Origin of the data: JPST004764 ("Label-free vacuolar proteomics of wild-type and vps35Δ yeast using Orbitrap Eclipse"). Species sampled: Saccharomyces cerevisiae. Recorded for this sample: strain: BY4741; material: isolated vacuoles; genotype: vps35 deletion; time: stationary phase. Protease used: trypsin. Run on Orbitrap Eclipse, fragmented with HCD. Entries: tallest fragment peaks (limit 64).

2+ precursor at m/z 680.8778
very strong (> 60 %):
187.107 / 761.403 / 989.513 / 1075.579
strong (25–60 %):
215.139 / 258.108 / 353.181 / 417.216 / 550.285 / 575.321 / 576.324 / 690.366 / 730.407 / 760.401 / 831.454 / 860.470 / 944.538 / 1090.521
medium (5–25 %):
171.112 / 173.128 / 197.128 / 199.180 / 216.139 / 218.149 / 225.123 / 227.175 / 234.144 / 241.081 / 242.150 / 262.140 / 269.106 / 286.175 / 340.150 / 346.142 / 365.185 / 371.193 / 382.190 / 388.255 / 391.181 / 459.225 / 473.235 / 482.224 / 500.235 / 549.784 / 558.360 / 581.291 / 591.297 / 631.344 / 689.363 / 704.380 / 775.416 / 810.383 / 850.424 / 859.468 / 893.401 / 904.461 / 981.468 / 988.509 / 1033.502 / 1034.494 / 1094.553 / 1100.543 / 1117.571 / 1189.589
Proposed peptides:
1. VK[Carboxymethyl]MLTGDAVGIAK: 0.75
Precursor neutral mass: 1359.741 Da
Fragment assignments:
y2 218.149
b2 286.175
y4 388.255
b3 417.216
y6 558.360
b5 631.344
y8 730.407
y9 831.454
y10 944.538
y11 1075.579